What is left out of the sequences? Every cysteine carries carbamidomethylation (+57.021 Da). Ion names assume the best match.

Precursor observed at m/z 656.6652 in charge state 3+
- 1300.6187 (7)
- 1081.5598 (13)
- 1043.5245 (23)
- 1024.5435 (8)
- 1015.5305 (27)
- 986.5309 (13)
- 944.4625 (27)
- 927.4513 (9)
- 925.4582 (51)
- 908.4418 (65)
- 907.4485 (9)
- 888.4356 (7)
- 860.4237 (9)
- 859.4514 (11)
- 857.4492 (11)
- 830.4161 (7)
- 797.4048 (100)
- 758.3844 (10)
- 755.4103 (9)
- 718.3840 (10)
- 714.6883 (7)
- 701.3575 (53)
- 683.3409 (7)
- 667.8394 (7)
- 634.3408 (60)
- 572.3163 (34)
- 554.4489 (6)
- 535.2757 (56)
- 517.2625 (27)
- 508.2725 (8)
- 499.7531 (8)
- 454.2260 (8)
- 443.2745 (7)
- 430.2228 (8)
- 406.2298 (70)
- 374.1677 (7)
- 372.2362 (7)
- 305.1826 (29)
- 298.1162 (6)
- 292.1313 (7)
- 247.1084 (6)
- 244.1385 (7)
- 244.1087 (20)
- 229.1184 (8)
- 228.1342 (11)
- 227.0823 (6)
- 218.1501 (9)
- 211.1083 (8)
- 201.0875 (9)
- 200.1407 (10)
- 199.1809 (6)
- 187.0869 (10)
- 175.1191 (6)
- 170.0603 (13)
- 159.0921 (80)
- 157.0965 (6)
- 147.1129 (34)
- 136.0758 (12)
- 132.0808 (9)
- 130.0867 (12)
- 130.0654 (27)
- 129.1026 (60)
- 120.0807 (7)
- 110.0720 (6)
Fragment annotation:
147.11	y1
218.15	y2
305.18	y3
406.23	y4
535.28	y5
634.34	y6
797.40	y7
925.46	y8
1024.54	y9
1081.56	y10
244.14	b2
372.24	b3
443.27	b4
572.32	b5
701.36	b6
944.46	b8
1043.52	b9
667.84	b11(2+)
129.10	y1-H2O
130.09	y1-NH3
200.14	y2-H2O
517.26	y5-H2O
907.45	y8-H2O
908.44	y8-NH3
454.23	y8-H2O(2+)
683.34	b6-H2O
1015.53	a9
157.10	int GV
201.09	int AE
211.11	int VE-H2O
228.13	int VQ
229.12	int VE
244.11	int WG
292.13	int QY
136.08	immonium Y
159.09	immonium W
First choice: RSKAEEWGVQYVETSAK
Estimated confidence: 99%
Mods: none
Elemental formula: C86H134N24O29
Precursor mass error: -0.6 ppm
Order not fixed by the main ion series: R1-S2

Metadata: The specimen is from Homo sapiens. Peptide fragmentation: HCD.